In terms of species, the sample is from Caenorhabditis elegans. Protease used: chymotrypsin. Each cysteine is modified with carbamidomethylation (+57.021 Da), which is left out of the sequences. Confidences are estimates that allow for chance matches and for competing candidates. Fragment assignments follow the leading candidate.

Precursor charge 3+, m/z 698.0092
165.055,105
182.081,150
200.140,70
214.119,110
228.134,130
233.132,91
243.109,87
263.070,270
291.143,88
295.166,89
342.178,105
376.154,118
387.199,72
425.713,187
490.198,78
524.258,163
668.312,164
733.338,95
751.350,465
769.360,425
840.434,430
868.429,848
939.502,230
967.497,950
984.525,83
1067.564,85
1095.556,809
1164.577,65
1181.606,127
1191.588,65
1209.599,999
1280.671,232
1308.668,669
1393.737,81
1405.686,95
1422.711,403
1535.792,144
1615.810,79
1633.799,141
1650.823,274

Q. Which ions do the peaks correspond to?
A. 182.081: y1, 200.140: int VQ-CO, 214.119: int NV, 228.134: int VQ, 243.109: int QN, 263.070: int DM[Oxidation], 291.143: b5++, 295.166: y2, 342.178: int VQN, 376.154: int IDM[Oxidation], 387.199: b3, 425.713: b8-H2O++, 490.198: int NIDM[Oxidation], 524.258: b4, 668.312: b6, 751.350: b7-H2O, 769.360: b7, 840.434: a8, 868.429: b8, 939.502: a9, 967.497: b9, 1067.564: a10, 1095.556: b10, 1181.606: a11, 1191.588: b11-H2O, 1209.599: b11, 1280.671: a12, 1308.668: b12, 1405.686: b13-NH3, 1422.711: b13, 1535.792: b14, 1633.799: b15-NH3, 1650.823: b15

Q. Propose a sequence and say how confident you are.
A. RTEHGSTVVQNVNIDM[Oxidation]IY [almost certain]

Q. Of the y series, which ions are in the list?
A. y1 and y2.

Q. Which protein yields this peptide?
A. Probable citrate synthase, mitochondrial (cts-1, P34575), residues 54 to 71.

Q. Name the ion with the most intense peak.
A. The annotation at m/z 1209.599 is b11, which stands for the first 11 residues (RTEHGSTVVQN), charge 1+.

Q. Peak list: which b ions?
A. b3, b4, b5, b6, b7, b8, b9, b10, b11, b12, b13, b14 and b15.